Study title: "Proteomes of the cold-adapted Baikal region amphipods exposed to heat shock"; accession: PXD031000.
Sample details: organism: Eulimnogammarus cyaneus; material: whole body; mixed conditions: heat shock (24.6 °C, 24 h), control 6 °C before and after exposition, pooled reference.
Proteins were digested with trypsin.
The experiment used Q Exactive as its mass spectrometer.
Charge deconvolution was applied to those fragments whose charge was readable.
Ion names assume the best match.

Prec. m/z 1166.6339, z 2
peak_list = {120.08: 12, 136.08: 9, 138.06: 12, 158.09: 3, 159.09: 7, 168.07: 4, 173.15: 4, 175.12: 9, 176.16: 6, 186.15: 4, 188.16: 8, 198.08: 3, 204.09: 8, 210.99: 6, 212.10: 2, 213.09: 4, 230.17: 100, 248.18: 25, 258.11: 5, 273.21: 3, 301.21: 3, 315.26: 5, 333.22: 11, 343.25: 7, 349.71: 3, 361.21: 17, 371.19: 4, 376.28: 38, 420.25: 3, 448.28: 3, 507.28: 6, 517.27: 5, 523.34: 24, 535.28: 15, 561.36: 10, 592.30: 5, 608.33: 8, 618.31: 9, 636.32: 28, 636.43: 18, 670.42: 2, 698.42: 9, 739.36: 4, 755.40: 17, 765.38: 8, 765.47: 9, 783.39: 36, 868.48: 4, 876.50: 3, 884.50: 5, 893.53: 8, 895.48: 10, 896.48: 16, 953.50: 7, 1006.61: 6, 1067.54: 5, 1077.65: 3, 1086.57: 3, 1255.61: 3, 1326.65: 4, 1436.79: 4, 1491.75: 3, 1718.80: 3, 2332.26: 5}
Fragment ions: 120.08 is immonium F; 230.17 is tag ion; 258.11 is internal QE; 333.22 is a1; 361.21 is b1; 371.19 is internal IQE; 376.28 is y1; 420.25 is a2; 507.28 is a3; 523.34 is y2; 535.28 is b3; 608.33 is a4; 618.31 is b4-H2O; 636.32 is b4; 636.43 is y3; 755.40 is a5; 765.38 is b5-H2O; 765.47 is y4; 783.39 is b5; 868.48 is a6; 876.50 is y5-NH3; 893.53 is y5; 896.48 is b6; 953.50 is b7; 1006.61 is y6; 1067.54 is b8; 1077.65 is y7; 1255.61 is b10; 1326.65 is b11; 1436.79 is y11; 2332.26 is parent
Proposed sequence: (tmt)-MSSTFIGNSTAIQELFK(tmt)
Confidence: 98%
Chemical formula: C99[13C]8H172N22[15N]2O31S | Mass error: -0.8 ppm | Intensity explained: 69% | Bonds covered: 14 of 16 | Measured neutral mass: 2331.253 Da | Residues the ladder does not order: S9-T10